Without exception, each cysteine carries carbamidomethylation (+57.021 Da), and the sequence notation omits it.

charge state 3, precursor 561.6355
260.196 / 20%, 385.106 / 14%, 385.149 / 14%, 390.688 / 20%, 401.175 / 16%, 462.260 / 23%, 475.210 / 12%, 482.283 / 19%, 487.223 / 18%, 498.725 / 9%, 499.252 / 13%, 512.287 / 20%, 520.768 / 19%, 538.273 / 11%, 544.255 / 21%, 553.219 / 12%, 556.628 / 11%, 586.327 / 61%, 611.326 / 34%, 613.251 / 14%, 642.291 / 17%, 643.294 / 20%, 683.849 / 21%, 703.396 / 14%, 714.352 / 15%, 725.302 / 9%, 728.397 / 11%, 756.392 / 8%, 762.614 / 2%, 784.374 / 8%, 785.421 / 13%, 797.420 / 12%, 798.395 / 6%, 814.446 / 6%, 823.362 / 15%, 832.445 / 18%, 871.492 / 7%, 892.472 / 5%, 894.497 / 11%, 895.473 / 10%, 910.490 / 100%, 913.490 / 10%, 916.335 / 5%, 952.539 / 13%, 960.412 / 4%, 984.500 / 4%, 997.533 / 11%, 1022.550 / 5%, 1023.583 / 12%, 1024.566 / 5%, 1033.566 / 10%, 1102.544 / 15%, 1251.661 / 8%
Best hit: IVDANFILWEIHGR
ID confidence: fairly confident, 90%
Chemical formula: C79H119N21O20
Calculated mass: 1681.8940 Da
Error: -5.6 ppm
Bonds covered: 6 of 13
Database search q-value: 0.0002
Marked peaks: y6-NH3++ 390.688; y4 482.283; y8++ 512.287; y5 611.326; b7-NH3 756.392; y13++ 785.421; y6 797.420; y7-H2O 892.472; y7 910.490; y8 1023.583

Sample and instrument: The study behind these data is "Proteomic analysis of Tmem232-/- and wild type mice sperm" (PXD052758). Origin (species): Mus musculus. The sample: material: sperm from caudal epididymis; time: 8 weeks old; multiplexed genotypes: Tmem232 knockout and wild type. The proteins had been digested by trypsin. The mass spectrometer used for acquisition was timsTOF Pro. Note that fragments of known charge are reported as if singly charged.